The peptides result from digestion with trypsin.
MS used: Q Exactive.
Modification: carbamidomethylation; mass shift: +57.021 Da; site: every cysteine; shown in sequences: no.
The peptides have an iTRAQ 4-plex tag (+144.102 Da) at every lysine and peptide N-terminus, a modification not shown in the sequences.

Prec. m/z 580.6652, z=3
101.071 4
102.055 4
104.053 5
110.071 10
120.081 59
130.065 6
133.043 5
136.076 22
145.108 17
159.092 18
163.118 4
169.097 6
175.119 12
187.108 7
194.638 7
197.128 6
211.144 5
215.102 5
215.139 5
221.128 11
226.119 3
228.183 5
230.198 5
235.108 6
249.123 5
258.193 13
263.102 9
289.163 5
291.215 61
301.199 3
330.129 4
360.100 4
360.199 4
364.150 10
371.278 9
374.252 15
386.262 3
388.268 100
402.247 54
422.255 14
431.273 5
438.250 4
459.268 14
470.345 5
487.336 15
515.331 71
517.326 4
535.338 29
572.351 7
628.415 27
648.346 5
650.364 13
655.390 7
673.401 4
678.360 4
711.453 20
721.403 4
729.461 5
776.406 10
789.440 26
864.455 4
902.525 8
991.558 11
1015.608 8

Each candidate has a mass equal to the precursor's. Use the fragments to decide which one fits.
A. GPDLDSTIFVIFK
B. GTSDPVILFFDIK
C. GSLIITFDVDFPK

C
Totals of matched b and y ions: 2 for A, 1 for B and 12 for C.

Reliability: 99%
What each peak is:
291.215: y1
388.268: y2
194.638: y2^2+
535.338: y3
650.364: y4
864.455: y6
289.163: b2
402.247: b3
515.331: b4
628.415: b5
729.461: b6
991.558: b8
517.326: y3-H2O
711.453: b6-H2O
374.252: a3
487.336: a4
187.108: int DV-CO
197.128: int IT-H2O
215.102: int DV
215.139: int IT
221.128: int TF-CO
235.108: int FD-CO
249.123: int TF
263.102: int FD
330.129: int DVD
364.150: int TFD
120.081: F immonium
145.108: intact tag